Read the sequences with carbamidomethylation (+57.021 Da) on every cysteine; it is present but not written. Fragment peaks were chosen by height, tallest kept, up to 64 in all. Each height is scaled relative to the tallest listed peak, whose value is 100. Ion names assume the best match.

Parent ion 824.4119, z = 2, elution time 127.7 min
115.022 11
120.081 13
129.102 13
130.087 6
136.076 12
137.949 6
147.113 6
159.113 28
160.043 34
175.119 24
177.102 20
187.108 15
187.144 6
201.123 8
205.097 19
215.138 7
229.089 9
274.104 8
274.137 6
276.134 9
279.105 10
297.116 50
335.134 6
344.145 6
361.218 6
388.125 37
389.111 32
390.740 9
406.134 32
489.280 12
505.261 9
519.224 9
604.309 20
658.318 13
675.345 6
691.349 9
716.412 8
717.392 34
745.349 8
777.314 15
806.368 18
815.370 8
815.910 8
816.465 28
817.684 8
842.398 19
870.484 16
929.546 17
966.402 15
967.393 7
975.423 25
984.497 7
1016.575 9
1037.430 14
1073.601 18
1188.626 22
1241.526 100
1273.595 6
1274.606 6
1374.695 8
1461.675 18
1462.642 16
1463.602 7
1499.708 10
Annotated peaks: 159.113 is a2 | 175.119 is y1 | 187.108 is b2 | 274.104 is internal SGE | 274.137 is b3 | 361.218 is y3 | 489.280 is y4 | 604.309 is y5 | 717.392 is y6 | 815.910 is parent-NH3 2+ | 816.465 is y7 | 929.546 is y8 | 1016.575 is y9 | 1073.601 is y10 | 1188.626 is y11 | 1374.695 is y13
Putative peptide: SVSGEDGSLVLN[Deamidated]QSVR (prob. 98%)
Mods: deamidation on N12
Monoisotopic mass: 1646.8111 Da
Observed mass: 1646.809 Da

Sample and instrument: Sample conditions: organism: Synechococcus; treatment: cyanophage infection. enzyme=trypsin. Fragmentation by HCD; spectra measured on Q Exactive.